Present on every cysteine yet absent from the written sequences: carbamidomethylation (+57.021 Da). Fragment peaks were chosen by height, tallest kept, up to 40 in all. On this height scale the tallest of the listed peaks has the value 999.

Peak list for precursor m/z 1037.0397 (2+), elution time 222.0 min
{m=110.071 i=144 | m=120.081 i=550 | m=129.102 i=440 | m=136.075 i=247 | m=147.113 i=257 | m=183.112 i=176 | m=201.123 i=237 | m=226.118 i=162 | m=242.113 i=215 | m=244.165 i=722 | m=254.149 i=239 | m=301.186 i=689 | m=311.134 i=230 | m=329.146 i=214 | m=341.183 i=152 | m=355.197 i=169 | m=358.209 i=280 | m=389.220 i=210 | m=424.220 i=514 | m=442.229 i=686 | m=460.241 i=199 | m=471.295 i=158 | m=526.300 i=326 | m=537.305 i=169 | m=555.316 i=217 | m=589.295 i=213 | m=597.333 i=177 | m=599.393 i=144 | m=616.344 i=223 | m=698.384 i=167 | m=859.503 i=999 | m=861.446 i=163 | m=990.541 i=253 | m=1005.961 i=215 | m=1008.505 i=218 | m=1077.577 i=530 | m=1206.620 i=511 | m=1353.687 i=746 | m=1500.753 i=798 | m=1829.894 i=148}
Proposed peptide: ISATSIFFESMPYKLNPK [0.99]
Modifications: none
Calculated mass: 2072.0652 Da
Error: -0.2 ppm
Matched intensity: 70%
Cleavages seen: 13 of 17
Source protein: Serine hydroxymethyltransferase, mitochondrial (SHMT2, P34897)
Observed mass: 2072.065 Da
Fragment assignments: 859.503 (y7) | 1500.753 (y12) | 1353.687 (y11) | 244.165 (y2) | 442.229 (b5-H2O) | 120.081 (Imm-F) | 1077.577 (y9) | 1206.620 (y10) | 129.102 (y1-H2O) | 358.209 (y3) | 147.113 (y1) | 990.541 (y8) | 136.075 (Imm-Y) | 254.149 (b3-H2O) | 201.123 (b2) | 616.344 (int(PYKLN)) | 555.316 (b6-H2O) | 389.220 (int(PYK)) | 460.241 (b5) | 183.112 (b2-H2O) | 355.197 (b4-H2O) | 471.295 (y4) | 341.183 (y3-NH3) | 599.393 (y5)

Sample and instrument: The sample under study is from Homo sapiens. Sample details: material: cell line; strain: OVCA433. The protease used was trypsin. Ions fragmented via HCD.